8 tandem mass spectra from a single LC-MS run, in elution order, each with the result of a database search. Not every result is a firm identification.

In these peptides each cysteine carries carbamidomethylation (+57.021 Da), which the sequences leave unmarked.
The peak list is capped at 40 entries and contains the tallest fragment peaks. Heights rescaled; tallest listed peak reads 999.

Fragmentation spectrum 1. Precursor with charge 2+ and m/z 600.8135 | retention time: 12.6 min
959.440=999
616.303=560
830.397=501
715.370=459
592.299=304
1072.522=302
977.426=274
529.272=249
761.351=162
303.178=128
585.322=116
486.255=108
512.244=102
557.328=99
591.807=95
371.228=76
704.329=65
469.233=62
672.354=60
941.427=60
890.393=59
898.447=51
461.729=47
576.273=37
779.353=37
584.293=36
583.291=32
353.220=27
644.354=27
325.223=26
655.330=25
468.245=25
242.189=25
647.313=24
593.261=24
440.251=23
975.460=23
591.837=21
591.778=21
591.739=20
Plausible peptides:
1) KIEDVSPEQR (confident)
Modified residues: none; Share of listed intensity explained: 82%; Cleavages seen: 7 of 9; Observed mass: 1199.612 Da; Order taken from the database: P7-E8, Q9-R10
Assigned peaks: y2 (303.178) | y4 (529.272) | y5 (616.303) | y6 (715.370) | y7 (830.397) | y8 (959.440) | y9 (1072.522) | b3 (371.228) | b4 (486.255) | b5 (585.322) | b6 (672.354) | b8 (898.447) | y4-NH3 (512.244) | y8-H2O (941.427) | b3-H2O (353.220) | b4-H2O (468.245) | b4-NH3 (469.233) | b6-NH3 (655.330) | a5 (557.328) | a6 (644.354) | precursor-H2O²⁺ (591.807) | precursor-NH3²⁺ (592.299)

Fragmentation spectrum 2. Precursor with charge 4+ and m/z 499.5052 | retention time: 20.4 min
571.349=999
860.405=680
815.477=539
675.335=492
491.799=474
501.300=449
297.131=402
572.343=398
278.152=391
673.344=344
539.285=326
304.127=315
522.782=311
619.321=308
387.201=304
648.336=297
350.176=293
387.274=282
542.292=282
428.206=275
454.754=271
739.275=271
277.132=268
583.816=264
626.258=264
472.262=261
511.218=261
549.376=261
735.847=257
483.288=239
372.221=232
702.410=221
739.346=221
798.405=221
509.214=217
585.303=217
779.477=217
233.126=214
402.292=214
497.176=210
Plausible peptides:
1) EKPYFEASTGADKPVEVK (possible)
Observed mass: 1993.992 Da
Assigned peaks: y5 (571.349)

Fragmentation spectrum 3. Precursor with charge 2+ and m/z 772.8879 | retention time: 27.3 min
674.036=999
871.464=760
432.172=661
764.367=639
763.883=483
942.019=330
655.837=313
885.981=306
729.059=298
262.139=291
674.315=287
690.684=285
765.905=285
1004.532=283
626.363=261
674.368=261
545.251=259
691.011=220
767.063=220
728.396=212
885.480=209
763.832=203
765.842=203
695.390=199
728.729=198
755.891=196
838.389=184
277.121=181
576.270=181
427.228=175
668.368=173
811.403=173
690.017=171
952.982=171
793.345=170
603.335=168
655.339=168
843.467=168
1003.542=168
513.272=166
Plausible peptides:
1) RENILTGSPWEDK (probable)
Modified residues: none; Share of listed intensity explained: 21%; Cleavages seen: 3 of 12; Observed mass: 1543.761 Da; Order taken from the database: R1-L5, T6-S8, P9-E11, D12-K13
Assigned peaks: y2 (262.139) | y5 (674.315) | b5 (626.363) | b8 (871.464) | b8-H2O²⁺ (427.228) | a8 (843.467) | precursor-H2O²⁺ (763.883)

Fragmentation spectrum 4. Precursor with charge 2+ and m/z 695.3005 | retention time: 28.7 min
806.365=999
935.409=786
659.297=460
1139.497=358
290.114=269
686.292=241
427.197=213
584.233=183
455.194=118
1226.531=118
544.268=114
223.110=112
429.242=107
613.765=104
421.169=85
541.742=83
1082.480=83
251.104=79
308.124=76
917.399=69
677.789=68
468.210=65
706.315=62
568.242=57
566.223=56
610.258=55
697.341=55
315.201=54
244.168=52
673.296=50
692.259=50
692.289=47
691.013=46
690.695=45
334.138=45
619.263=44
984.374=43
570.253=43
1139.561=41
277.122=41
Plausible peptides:
1) YSGFEFDDNAPK (confident)
Modified residues: none; Share of listed intensity explained: 88%; Cleavages seen: 10 of 11; Observed mass: 1388.586 Da; Order taken from the database: P11-K12
Assigned peaks: y2 (244.168) | y3 (315.201) | y4 (429.242) | y5 (544.268) | y6 (659.297) | y7 (806.365) | y8 (935.409) | y8²⁺ (468.210) | y9 (1082.480) | y9²⁺ (541.742) | y10 (1139.497) | y10²⁺ (570.253) | y11 (1226.531) | y11²⁺ (613.765) | b2 (251.104) | b3 (308.124) | b4 (455.194) | b5 (584.233) | y8-H2O (917.399) | b3-H2O (290.114) | b5-H2O (566.223) | a2 (223.110) | a4 (427.197) | precursor-H2O²⁺ (686.292) | internal-GFE (334.138) | internal-SGFE (421.169)

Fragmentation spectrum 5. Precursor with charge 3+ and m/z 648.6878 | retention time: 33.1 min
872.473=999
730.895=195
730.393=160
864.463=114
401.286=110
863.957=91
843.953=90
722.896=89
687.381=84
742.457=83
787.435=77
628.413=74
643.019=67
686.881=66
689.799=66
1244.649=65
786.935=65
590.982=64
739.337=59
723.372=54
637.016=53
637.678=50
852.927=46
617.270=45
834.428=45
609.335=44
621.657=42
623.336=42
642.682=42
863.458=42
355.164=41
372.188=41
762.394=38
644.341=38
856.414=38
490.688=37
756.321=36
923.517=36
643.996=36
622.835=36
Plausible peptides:
1) TVGNLSKPEEFNNIIIR (confident)
Modified residues: none; Share of listed intensity explained: 74%; Cleavages seen: 9 of 16; Observed mass: 1943.042 Da; Order taken from the database: T1-V2, P8-F11, N13-I14, I15-R17
Assigned peaks: y3 (401.286) | y5 (628.413) | y6 (742.457) | y10 (1244.649) | y10²⁺ (622.835) | y11²⁺ (686.881) | y12²⁺ (730.393) | y13²⁺ (786.935) | y14²⁺ (843.953) | y15²⁺ (872.473) | b4 (372.188) | y15-H2O²⁺ (863.458) | y15-NH3²⁺ (863.957) | b4-NH3 (355.164) | precursor-H2O³⁺ (642.682) | precursor-NH3³⁺ (643.019) | y10²⁺ iso1 (623.336) | y11²⁺ iso1 (687.381) | y12²⁺ iso1 (730.895) | y13²⁺ iso1 (787.435) | y15-NH3²⁺ iso1 (864.463)

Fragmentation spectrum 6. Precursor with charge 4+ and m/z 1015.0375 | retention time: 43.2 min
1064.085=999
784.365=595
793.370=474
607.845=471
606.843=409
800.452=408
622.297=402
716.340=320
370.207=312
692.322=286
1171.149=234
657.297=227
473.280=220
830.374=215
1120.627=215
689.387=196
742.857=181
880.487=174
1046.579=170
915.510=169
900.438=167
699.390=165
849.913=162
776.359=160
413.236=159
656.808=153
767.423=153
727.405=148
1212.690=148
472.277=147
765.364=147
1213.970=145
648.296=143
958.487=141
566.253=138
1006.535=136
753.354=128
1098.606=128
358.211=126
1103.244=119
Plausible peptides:
1) TAVMNQANWNLSATTLTLPSGKPFLSTPTTITLNPLDK (possible)
Observed mass: 4056.121 Da
Assigned peaks: y4 (472.277) | y6 (699.390) | y7 (800.452) | y11 (1212.690) | y11²⁺ (606.843) | y20²⁺ (1064.085) | y21²⁺ (1120.627) | y22²⁺ (1171.149) | b7 (716.340) | b8 (830.374) | y10-NH3 (1098.606) | internal-PFL (358.211) | internal-PSGK (370.207) | internal-PTTI (413.236)

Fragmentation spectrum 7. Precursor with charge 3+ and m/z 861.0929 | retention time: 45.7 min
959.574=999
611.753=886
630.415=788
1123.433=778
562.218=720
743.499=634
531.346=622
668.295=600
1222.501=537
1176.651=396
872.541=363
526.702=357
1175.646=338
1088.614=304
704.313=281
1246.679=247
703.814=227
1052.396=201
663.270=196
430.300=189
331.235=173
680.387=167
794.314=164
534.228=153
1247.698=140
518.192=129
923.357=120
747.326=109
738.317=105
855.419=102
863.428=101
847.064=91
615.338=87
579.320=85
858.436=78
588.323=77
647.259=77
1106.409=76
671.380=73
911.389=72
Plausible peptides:
1) FGSNQEMEEAVLASESELVTVALK (confident)
Modified residues: none; Share of listed intensity explained: 68%; Cleavages seen: 17 of 23; Observed mass: 2580.257 Da; Order taken from the database: F1-Q5, A22-K24
Assigned peaks: y3 (331.235) | y4 (430.300) | y5 (531.346) | y6 (630.415) | y7 (743.499) | y8 (872.541) | y9 (959.574) | y10 (1088.614) | y11 (1175.646) | y11²⁺ (588.323) | y12 (1246.679) | y13²⁺ (680.387) | b5 (534.228) | b6 (663.270) | b7 (794.314) | b8 (923.357) | b9 (1052.396) | b10 (1123.433) | b11 (1222.501) | y11-H2O²⁺ (579.320) | y12-NH3²⁺ (615.338) | y13-H2O²⁺ (671.380) | b10-NH3 (1106.409) | precursor-NH3³⁺ (855.419) | internal-QEME (518.192) | y11 iso1 (1176.651)

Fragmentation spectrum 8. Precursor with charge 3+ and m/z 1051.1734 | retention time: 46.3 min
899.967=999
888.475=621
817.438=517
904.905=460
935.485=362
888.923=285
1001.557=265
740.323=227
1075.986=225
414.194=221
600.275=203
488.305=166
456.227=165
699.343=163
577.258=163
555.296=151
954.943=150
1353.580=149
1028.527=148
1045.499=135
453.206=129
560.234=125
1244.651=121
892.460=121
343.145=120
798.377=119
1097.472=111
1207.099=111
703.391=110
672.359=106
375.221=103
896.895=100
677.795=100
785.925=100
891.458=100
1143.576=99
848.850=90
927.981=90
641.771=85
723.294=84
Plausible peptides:
1) GNLEYYQNNWAPMNIVNELANNTLDIK (confident)
Modified residues: none; Share of listed intensity explained: 65%; Cleavages seen: 15 of 26; Observed mass: 3150.498 Da; Order taken from the database: G1-E4, Q7-N9, P12-M13, N14-I15, N17-E18, N22-T23, D25-K27
Assigned peaks: y3 (375.221) | y4 (488.305) | y6 (703.391) | y7 (817.438) | y8 (888.475) | y9 (1001.557) | y11 (1244.651) | y12²⁺ (672.359) | y14²⁺ (785.925) | y16²⁺ (899.967) | y17²⁺ (935.485) | y18²⁺ (1028.527) | b4 (414.194) | b5 (577.258) | b6 (740.323) | b11 (1353.580) | y16-NH3²⁺ (891.458) | b5-NH3 (560.234) | b6-NH3 (723.294) | precursor-NH3³⁺ (1045.499) | internal-PMNI (456.227) | internal-PMNIV (555.296)

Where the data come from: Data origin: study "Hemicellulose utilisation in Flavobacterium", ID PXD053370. Origin (species): Flavobacterium sp. F52. Protease used: trypsin. Note that the instrument was Orbitrap Fusion.